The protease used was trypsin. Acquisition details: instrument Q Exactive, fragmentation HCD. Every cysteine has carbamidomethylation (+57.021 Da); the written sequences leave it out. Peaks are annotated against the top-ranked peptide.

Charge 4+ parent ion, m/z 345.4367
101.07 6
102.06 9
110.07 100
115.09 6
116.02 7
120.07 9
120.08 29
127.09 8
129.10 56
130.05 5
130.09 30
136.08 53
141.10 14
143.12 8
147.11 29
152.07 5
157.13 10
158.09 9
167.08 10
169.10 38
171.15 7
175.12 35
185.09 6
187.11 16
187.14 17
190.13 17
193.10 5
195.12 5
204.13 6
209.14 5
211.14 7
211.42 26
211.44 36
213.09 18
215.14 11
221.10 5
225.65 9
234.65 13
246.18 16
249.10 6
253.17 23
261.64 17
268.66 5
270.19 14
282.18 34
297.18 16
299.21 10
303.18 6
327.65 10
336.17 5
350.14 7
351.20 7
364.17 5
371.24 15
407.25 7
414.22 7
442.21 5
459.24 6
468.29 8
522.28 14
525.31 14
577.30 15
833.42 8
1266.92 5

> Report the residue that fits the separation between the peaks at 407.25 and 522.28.
Gap of 115.03 observed, consistent with residue mass 115.03 for aspartate (D).

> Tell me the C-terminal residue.
Lysine (K).

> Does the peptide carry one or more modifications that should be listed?
Yes, report oxidation on M6.

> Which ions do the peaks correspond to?
102.06 (imm(E)); 110.07 (imm(H)); 127.09 (b2-NH3(2+)); 129.10 (y1-H2O); 130.09 (y1-NH3); 147.11 (y1); 195.12 (b3-H2O(2+)); 204.13 (b3(2+)); 246.18 (y2); 253.17 (b2-NH3); 261.64 (b4(2+)); 270.19 (b2); 407.25 (b3); 522.28 (b4); 833.42 (b7-CH4SO)

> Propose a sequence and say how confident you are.
* LRHDVM(ox)EHVVK - 99%

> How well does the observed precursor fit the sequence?
The computed m/z is 345.4370; the error is therefore -0.7 ppm.

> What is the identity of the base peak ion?
The peak at m/z 110.07 is imm(H): the immonium ion of histidine.

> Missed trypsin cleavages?
missed=1; after R2.